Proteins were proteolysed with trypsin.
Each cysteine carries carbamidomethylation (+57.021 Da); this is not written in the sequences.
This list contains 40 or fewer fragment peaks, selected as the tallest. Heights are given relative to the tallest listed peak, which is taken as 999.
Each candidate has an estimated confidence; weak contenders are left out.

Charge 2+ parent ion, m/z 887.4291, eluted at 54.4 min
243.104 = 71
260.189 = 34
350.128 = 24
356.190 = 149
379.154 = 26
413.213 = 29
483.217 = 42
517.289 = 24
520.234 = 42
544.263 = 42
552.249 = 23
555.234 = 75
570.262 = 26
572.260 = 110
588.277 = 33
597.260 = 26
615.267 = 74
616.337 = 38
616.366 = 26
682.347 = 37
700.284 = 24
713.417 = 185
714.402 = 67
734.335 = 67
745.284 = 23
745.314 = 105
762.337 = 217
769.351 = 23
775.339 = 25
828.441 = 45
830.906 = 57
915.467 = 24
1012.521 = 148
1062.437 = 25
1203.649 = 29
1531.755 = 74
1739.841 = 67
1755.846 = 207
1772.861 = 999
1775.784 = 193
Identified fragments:
517.289	y4
616.366	y5
713.417	y6
828.441	y7
915.467	y8
1012.521	y9
1531.755	y14
243.104	b2
356.190	b3
413.213	b4
615.267	b6
762.337	b7
483.217	b5-NH3
597.260	b6-H2O
745.314	b7-NH3
Candidate sequences:
1. NQLGSDFPSDPVEQLK	0.99
Molecular formula: C77H120N20O28
Precursor mass error: -8.1 ppm
Cleavages seen: 10 of 15
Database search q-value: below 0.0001
Measured neutral mass: 1772.844 Da
Order not shown by the fragments: N1-Q2, S5-D6, E13-K16